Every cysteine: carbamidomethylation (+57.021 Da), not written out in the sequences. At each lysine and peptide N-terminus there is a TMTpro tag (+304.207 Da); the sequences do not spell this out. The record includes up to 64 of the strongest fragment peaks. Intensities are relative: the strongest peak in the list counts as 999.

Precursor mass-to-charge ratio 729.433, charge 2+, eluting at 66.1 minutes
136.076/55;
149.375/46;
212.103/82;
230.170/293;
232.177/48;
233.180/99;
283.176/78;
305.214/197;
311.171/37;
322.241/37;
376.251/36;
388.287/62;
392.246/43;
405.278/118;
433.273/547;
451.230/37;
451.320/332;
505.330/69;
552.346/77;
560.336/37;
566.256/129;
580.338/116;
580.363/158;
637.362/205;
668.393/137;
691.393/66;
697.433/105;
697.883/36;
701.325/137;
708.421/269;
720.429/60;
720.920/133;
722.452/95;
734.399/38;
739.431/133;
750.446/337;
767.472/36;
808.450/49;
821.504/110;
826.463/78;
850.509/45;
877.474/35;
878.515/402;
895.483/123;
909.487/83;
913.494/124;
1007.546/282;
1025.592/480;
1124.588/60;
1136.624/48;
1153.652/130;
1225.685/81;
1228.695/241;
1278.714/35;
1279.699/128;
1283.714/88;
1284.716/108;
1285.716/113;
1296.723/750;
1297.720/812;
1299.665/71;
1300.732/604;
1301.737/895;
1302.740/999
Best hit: QFGLQEK
Est. probability: 99%
Alternatives: nothing close
PTMs: only the fixed ones; Elemental formula: C54[13C]14H110N12[15N]4O18; Backbone bonds with an ion: 6 of 6; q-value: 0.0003; Organism: Homo sapiens
Labelled peaks: 305.214 tag ion; 405.278 a1; 433.273 b1; 451.320 y1; 552.346 a2; 580.338 b2; 580.363 y2; 637.362 b3; 691.393 y3-NH3; 708.421 y3; 720.429 p-H2O 2+; 720.920 p-NH3 2+; 722.452 a4; 750.446 b4; 821.504 y4; 1007.546 b6; 1025.592 y6

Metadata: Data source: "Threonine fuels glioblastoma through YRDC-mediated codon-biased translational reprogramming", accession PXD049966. Material from Homo sapiens was analysed. Recorded for this sample: strain: GSC456; material: glioblastoma stem cells; health: glioblastoma; fraction: 04. Digestion protease: trypsin. Recorded with HCD fragmentation (instrument: Orbitrap Fusion Lumos).